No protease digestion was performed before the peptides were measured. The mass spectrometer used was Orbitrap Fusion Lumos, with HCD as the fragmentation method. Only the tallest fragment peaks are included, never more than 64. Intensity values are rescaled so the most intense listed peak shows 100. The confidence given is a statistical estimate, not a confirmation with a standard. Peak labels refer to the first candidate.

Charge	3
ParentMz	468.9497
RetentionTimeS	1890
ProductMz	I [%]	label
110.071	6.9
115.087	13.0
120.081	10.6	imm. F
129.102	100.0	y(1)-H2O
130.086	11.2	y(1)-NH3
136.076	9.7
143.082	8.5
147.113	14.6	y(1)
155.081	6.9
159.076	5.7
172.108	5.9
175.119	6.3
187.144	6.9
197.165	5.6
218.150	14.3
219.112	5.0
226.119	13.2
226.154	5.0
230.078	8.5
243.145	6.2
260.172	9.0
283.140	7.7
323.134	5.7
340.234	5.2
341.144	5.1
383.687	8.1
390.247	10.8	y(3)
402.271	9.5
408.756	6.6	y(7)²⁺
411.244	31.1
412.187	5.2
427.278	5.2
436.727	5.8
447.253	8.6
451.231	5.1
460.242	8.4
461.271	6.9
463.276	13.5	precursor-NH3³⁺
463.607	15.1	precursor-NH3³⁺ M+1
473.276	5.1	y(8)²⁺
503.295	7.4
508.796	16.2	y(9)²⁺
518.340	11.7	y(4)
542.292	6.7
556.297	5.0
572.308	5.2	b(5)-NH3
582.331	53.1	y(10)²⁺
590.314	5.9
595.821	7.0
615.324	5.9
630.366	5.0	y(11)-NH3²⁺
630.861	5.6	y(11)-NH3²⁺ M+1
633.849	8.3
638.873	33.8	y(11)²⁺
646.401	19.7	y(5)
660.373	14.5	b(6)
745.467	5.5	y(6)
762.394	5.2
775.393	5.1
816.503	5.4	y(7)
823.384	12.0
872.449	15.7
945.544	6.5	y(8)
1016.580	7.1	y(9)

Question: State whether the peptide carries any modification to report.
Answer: No, none to report.

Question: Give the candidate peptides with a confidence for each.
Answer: KLFAEAVQKSRK, probability 99%

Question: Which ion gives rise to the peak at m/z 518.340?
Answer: m/z 518.340 is assigned as y(4), that is, the last 4 residues (KSRK), charge 1+.

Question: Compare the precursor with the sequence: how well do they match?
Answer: The calculated m/z is 468.9489, so the error is +1.7 ppm.

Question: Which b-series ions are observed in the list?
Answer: b6.

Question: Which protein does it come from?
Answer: Carbamoyl-phosphate synthase [ammonia], mitochondrial (CPS1, P31327), residues 1471 to 1482.